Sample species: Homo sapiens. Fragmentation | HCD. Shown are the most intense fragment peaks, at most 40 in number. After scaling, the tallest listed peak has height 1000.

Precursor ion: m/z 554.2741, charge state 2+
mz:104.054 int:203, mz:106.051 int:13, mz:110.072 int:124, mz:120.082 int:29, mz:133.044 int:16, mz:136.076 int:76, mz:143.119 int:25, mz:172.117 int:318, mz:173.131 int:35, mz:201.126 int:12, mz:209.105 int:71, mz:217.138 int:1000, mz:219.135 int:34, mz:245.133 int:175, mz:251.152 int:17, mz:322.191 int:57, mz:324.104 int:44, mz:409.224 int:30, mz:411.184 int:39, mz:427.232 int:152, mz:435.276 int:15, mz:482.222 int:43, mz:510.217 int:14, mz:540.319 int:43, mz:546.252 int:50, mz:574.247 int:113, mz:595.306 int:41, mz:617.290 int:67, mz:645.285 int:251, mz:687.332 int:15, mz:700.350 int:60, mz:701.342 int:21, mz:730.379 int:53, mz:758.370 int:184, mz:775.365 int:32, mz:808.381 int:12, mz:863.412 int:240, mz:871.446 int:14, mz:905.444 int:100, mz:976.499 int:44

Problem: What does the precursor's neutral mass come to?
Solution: A neutral mass of 1106.534 Da follows from (m/z − 1.00728) × 2.

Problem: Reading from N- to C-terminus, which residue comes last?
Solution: Serine (S).

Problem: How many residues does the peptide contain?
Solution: Residue count: 9.

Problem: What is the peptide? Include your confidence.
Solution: MIYC(cam)IHALS - 99%

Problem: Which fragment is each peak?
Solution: {"y1": 106.05, "y2": 219.14, "y4": 427.23, "y5": 540.32, "y6": 700.35, "y7": 863.41, "y8": 976.50, "b2": 245.13, "y2-18": 201.13, "y4-18": 409.22, "a2": 217.14, "int HA": 209.11, "int IH": 251.15, "int IHA": 322.19, "int YC(cam)": 324.10, "int C(cam)IH": 411.18, "int IHAL": 435.28, "int C(cam)IHA": 482.22, "int YC(cam)IH": 574.25, "immonium M": 104.05, "immonium H": 110.07, "immonium C(cam)": 133.04, "immonium Y": 136.08}

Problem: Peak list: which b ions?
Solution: b2.